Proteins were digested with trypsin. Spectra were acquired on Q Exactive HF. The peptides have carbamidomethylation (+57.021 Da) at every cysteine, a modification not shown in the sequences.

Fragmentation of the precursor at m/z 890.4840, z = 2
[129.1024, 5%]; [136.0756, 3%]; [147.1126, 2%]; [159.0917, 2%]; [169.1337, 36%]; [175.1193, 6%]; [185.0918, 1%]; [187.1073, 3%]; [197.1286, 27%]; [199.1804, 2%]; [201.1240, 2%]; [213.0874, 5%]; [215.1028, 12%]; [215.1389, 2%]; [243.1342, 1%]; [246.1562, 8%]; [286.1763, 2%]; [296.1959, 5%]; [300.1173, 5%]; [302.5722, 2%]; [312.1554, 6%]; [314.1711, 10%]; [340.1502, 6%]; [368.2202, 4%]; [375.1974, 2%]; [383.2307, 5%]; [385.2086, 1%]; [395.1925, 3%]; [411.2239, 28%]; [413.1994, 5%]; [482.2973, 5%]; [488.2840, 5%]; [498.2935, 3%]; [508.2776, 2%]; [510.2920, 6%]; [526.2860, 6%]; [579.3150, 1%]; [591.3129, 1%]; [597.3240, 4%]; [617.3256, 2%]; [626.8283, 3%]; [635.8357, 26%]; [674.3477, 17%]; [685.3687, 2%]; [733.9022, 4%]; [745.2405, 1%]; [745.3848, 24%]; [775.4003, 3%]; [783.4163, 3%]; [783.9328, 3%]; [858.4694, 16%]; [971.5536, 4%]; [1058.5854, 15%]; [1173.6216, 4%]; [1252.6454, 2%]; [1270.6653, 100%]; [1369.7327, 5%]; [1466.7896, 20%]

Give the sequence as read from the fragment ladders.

Precursor m/z 890.4840 at 2+ works out to 1778.953 Da neutral mass.

y ladder from the C-terminus, baseline water + proton = 19.018:
y1 175.1193: +156.1015 = R
y2 246.1562: +71.0369 = A
y3 375.1974: +129.0412 = E
y4 488.2840: +113.0866 = L/I
y5 617.3256: +129.0416 = E
y6 674.3477: +57.0221 = G
y7 745.3848: +71.0371 = A
y8 858.4694: +113.0846 = L/I
y9 971.5536: +113.0842 = L/I
y10 1058.5854: +87.0318 = S
y11 1173.6216: +115.0362 = D
y12 1270.6653: +97.0437 = P
y13 1369.7327: +99.0674 = V
y14 1466.7896: +97.0569 = P
From the last y ion up to MH+: 313.17 = a gap of unknown composition

The b series goes from the N-terminus, and its starting value is a proton (1.007):
b2 215.1028: +214.0955 = a gap that may be D + V (this step gives no order)
b3 314.1711: +99.0683 = V
b4 411.2239: +97.0528 = P
b5 510.2920: +99.0681 = V

Combined: [gap 214.0955]VPVPDSLLAGELEAR. These steps give only the mass of each gap. Leu and Ile weigh the same, so both are written L.

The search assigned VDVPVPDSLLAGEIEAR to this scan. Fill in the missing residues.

VD weighs 214.095, for the gap of 214.0955.
The peptide's calculated mass is 1778.941 Da.

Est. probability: 90%
Interpreted peaks: {"int VP-28": 169.1337, "y1": 175.1193, "int PD-28": 185.0918, "a2": 187.1073, "int VP": 197.1286, "int SL": 201.1240, "int PD": 213.0874, "b2": 215.1028, "int EI-28": 215.1389, "int EI": 243.1342, "y2": 246.1562, "a3": 286.1763, "int VPV": 296.1959, "int PDS": 300.1173, "int DVP": 312.1554, "b3": 314.1711, "y3": 375.1974, "a4": 383.2307, "b4": 411.2239, "a5": 482.2973, "y4": 488.2840, "b5": 510.2920, "int PDSLL": 526.2860, "int PDSLLA": 597.3240, "y5": 617.3256, "y12-18^2": 626.8283, "y12^2": 635.8357, "y6": 674.3477, "y13^2": 685.3687, "y14^2": 733.9022, "y7": 745.3848, "y8": 858.4694, "y9": 971.5536, "y10": 1058.5854, "y11": 1173.6216, "y12-18": 1252.6454, "y12": 1270.6653, "y13": 1369.7327, "y14": 1466.7896}